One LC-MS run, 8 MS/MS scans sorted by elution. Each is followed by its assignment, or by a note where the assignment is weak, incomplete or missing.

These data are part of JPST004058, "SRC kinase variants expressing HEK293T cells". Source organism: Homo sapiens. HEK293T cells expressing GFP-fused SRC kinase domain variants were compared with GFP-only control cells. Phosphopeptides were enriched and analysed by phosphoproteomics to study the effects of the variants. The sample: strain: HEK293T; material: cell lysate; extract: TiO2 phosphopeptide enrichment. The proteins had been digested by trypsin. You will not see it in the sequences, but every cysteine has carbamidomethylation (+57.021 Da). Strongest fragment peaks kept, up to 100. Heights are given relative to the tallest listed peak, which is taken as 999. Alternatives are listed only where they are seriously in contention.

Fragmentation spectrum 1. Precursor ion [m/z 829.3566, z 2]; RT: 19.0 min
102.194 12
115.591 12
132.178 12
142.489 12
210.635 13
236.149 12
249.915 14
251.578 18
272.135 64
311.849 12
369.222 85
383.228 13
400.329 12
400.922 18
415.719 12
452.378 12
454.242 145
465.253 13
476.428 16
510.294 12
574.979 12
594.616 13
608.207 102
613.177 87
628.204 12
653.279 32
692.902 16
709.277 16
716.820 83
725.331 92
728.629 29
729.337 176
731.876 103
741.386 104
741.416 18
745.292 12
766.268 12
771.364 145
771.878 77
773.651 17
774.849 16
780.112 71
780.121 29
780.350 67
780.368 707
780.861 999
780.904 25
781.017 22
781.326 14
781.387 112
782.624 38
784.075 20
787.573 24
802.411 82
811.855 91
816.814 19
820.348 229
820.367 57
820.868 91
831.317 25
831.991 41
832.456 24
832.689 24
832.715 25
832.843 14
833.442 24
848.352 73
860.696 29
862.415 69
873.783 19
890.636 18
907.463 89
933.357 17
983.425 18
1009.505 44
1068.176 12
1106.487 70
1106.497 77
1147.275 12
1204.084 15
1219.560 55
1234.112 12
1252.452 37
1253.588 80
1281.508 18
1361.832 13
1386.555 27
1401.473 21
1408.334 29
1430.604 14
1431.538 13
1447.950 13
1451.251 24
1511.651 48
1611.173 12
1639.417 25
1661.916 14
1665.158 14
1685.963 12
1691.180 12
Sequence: RDS[Phospho]LTGSS[Phospho]DLYKR
ID confidence: 45%
Alternative assignments: RDS[Phospho]LTGSSDLY[Phospho]KR 25%; RDS[Phospho]LTGS[Phospho]SDLYKR 15%; something unlisted 15%
Positional isomers that this scan does not fully resolve.
Assignments (best match): 1106.487 -> y9, 1219.560 -> y10, 1386.555 -> y11, 272.135 -> b2, 907.463 -> y8-H3PO4, 454.242 -> b4-H3PO4, 780.368 -> prec-H3PO4++, 820.348 -> prec-H2O++

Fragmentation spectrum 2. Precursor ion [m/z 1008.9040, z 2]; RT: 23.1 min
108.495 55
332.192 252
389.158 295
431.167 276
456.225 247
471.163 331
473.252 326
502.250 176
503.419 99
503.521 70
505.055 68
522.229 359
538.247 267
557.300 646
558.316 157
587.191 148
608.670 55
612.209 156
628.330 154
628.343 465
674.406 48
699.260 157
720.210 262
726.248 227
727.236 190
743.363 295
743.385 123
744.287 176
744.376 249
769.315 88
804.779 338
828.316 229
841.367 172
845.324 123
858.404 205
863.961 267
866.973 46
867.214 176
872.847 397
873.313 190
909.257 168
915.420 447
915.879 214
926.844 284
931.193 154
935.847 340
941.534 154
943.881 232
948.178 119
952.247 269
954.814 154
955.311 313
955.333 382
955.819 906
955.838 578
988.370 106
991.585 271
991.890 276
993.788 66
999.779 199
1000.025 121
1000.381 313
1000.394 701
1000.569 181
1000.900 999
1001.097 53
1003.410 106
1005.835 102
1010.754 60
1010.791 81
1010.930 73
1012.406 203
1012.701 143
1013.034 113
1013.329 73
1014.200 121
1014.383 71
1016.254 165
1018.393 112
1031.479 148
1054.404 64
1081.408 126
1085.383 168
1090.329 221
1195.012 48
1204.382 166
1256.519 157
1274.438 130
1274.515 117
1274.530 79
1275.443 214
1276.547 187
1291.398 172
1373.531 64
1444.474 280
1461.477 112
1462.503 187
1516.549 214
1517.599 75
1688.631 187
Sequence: WSNIY[Phospho]EDNGDDAPQNAK
ID confidence: 98%
Order not fixed by the main ion series: S2-I4, D7-N8, P13-Q14, N15-K17
Assignments: 332.192 -> y3, 557.300 -> y5, 628.343 -> y6, 743.363 -> y7, 858.404 -> y8, 915.420 -> y9, 1516.549 -> y13, 915.879 -> y16++, 744.287 -> b5, 873.313 -> b6, 1274.438 -> b10, 841.367 -> y8-NH3, 1256.519 -> y12-NH3, 727.236 -> b5-NH3, 1085.383 -> b8-NH3, 845.324 -> a6, 1000.394 -> prec-NH3++, 471.163 -> int NIY[Phospho], 1000.900 -> prec-NH3++ iso1

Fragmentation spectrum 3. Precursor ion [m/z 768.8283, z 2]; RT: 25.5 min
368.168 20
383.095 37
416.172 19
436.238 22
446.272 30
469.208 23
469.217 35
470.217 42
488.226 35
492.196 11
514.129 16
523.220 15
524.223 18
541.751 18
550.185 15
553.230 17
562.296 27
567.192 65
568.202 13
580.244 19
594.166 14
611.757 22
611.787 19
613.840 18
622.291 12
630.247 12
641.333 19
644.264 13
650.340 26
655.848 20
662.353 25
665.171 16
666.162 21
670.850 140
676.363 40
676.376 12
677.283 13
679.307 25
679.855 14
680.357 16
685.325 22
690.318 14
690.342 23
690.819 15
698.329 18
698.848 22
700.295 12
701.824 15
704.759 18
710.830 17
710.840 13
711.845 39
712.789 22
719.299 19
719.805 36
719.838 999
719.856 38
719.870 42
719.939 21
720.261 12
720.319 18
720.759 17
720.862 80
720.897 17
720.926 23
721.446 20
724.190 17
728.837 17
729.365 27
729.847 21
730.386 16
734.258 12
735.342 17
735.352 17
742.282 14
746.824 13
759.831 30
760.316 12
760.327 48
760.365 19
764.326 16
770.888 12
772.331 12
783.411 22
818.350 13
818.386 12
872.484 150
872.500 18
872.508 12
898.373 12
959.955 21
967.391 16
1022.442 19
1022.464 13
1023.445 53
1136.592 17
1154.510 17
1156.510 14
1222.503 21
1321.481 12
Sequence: S[Phospho]RSSS[Phospho]PVTELASR
ID confidence: 60%
Alternative assignments: SRS[Phospho]SS[Phospho]PVTELASR 10%; S[Phospho]RS[Phospho]SSPVTELASR 10%; S[Phospho]RSS[Phospho]SPVTELASR 5%; something unlisted 15%
Positional isomers that this scan does not fully resolve.
Assignments (best match): 446.272 -> y4, 676.363 -> y6, 872.484 -> y8, 685.325 -> y12++, 665.171 -> b5, 1022.464 -> y9-NH3, 567.192 -> b5-H3PO4, 719.838 -> prec-H3PO4++, 760.316 -> prec-NH3++

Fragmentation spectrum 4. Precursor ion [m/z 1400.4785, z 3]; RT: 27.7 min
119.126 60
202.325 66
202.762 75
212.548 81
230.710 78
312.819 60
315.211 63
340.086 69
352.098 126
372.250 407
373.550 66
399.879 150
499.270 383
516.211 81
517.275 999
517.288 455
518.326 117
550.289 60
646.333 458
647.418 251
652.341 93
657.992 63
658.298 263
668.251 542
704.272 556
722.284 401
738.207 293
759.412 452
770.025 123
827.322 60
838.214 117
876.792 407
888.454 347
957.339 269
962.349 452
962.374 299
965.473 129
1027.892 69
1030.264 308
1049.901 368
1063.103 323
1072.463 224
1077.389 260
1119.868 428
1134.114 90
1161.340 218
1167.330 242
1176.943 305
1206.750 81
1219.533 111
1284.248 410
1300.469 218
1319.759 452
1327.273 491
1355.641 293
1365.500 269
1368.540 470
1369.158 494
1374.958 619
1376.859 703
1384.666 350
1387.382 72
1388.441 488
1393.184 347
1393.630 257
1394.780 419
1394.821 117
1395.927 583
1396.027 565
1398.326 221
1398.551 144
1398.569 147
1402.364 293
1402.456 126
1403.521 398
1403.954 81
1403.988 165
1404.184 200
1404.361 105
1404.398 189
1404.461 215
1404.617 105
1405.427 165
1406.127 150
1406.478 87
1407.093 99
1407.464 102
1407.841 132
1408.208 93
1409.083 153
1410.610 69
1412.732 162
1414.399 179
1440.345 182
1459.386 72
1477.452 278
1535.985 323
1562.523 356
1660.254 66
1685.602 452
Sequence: KEDSDEEEDDDS[Phospho]EEDEEDDEDEDEDEDEIEPAAMK
ID confidence: 60%
Alternative assignments: something unlisted 40%
Assignments: 517.275 -> y5, 646.333 -> y6, 759.412 -> y7, 888.454 -> y8, 1176.943 -> y20++, 704.272 -> b6, 962.349 -> b8, 1077.389 -> b9, 1394.780 -> prec-NH3+++

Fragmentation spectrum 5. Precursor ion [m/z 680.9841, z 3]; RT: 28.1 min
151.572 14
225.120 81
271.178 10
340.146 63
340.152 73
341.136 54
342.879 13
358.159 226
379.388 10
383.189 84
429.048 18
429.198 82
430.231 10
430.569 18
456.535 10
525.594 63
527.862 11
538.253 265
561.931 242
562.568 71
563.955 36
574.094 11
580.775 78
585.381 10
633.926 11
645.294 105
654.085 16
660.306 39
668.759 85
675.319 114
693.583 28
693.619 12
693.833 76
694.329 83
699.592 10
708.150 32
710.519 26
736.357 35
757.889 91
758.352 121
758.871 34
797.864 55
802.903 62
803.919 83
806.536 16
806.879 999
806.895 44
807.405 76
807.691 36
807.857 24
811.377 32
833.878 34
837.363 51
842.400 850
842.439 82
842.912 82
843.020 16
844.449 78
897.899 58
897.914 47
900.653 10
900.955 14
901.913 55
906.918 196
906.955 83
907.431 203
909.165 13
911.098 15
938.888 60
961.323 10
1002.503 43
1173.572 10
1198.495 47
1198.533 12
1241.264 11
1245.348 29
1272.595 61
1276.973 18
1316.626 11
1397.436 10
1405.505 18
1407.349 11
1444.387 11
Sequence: DLEAPEVQESY[Phospho]RQQLR
ID confidence: 85%
Alternative assignments: something unlisted 15%
Order not fixed by the main ion series: D1-L2, V7-R16
Assignments: 693.833 -> y10++, 758.352 -> y11++, 806.879 -> y12++, 842.400 -> y13++, 561.931 -> y13+++, 906.918 -> y14++, 358.159 -> b3, 429.198 -> b4, 271.178 -> y2-NH3, 797.864 -> y12-H2O++, 833.878 -> y13-NH3++, 897.914 -> y14-H2O++, 340.152 -> b3-H2O, 736.357 -> b7-H2O, 675.319 -> prec-NH3+++, 694.329 -> y10++ iso1

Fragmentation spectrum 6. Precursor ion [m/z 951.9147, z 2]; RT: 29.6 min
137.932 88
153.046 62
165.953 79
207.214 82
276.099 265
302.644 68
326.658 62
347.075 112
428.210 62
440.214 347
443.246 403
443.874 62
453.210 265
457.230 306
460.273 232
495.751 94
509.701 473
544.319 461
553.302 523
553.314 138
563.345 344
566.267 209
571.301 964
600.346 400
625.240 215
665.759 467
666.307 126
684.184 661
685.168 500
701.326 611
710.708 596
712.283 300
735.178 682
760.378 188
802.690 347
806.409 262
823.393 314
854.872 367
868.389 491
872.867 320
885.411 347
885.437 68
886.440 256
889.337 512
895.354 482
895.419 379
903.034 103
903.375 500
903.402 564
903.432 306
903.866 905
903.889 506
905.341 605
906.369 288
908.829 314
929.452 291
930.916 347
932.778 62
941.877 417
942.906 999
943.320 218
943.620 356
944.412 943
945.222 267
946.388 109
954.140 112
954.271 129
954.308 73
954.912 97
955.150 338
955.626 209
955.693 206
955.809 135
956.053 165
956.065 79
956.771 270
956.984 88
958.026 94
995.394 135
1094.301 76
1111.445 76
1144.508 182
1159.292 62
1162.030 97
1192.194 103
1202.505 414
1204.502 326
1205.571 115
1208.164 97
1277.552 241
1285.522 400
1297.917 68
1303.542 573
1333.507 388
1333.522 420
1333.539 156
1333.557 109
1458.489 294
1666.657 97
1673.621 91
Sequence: VHTDFTPSPY[Phospho]DTDSLK
ID confidence: 85%
Alternative assignments: something unlisted 15%
Order not fixed by the main ion series: V1-H2, T3-D4, P7-S8, P9-K16
Assignments: 509.701 -> y8++, 1202.505 -> y10, 1303.542 -> y11, 1666.657 -> y14, 453.210 -> b4, 701.326 -> b6, 885.411 -> b8, 1285.522 -> y11-H2O, 712.283 -> b12-H2O++, 942.906 -> prec-H2O++

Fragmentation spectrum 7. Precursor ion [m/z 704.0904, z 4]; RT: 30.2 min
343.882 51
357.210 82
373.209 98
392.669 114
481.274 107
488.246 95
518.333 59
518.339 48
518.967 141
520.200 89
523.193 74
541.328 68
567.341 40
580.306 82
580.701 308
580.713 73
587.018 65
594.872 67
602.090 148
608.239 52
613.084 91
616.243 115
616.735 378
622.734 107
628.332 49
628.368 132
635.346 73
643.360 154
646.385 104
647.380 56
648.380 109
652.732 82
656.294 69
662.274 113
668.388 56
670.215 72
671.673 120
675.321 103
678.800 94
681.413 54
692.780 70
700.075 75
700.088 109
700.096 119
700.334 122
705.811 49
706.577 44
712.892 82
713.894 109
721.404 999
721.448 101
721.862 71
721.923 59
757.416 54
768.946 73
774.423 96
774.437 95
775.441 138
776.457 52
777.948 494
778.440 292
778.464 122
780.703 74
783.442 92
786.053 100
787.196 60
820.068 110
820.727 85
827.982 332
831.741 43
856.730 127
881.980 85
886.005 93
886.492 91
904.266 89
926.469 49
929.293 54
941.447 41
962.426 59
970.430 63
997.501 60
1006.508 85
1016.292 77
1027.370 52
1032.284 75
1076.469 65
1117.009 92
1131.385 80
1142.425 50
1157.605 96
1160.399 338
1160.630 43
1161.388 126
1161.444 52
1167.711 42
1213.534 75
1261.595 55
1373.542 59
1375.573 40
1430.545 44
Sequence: VKETTY[Phospho]Y[Phospho]DVLGVKPNATQEELKK
ID confidence: 90%
Order not fixed by the main ion series: V1-E3, T4-Y6, G11-V12, P14-T17, L21-K23
Assignments: 646.385 -> y5, 774.437 -> y6, 1157.605 -> y10, 643.360 -> y11++, 721.404 -> y13++, 481.274 -> y13+++, 777.948 -> y14++, 518.967 -> y14+++, 1006.508 -> y17++, 357.210 -> b3, 523.193 -> b7++, 1160.399 -> b8, 580.701 -> b8++, 1213.534 -> b20++, 628.368 -> y5-H2O, 757.416 -> y6-NH3, 712.892 -> y13-NH3++, 768.946 -> y14-H2O++, 997.501 -> y17-H2O++, 392.669 -> b6-H2O++, 1027.370 -> b7-H2O, 602.090 -> int Y[Phospho]Y[Phospho]D

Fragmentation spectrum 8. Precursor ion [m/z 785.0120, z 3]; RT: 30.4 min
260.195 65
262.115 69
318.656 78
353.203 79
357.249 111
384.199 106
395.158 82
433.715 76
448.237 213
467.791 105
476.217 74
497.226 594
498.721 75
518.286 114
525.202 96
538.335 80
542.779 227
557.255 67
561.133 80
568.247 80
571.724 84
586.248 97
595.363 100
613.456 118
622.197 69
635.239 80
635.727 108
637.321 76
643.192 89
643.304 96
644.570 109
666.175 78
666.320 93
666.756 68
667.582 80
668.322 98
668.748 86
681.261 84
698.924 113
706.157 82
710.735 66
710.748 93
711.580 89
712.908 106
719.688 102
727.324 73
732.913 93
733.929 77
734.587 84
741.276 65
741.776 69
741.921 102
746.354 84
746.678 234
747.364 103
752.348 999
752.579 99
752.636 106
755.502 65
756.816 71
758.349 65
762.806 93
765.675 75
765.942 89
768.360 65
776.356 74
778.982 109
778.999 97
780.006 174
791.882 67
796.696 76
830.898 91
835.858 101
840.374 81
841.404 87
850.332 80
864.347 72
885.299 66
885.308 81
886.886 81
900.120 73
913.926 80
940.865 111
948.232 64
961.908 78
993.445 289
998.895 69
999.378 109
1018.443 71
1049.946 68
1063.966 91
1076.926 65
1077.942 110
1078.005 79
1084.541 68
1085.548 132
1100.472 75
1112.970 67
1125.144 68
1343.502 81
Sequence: RVSRSSFS[Phospho]S[Phospho]DPDESEGIPLK
ID confidence: 15%
Alternative assignments: RVS[Phospho]RSSFS[Phospho]SDPDESEGIPLK 10%; RVSRS[Phospho]SFS[Phospho]SDPDESEGIPLK 10%; RVSRSS[Phospho]FS[Phospho]SDPDESEGIPLK 10%; something unlisted 55%
Positional isomers that this scan does not fully resolve.
Assignments (best match): 260.195 -> y2, 357.249 -> y3, 1084.541 -> y10, 542.779 -> y10++, 635.239 -> b10++, 741.276 -> b12++, 998.895 -> b17++, 586.248 -> b10-H3PO4++, 756.816 -> b13-H3PO4++, 752.348 -> prec-H3PO4+++, 778.999 -> prec-H2O+++, 741.776 -> b12++ iso1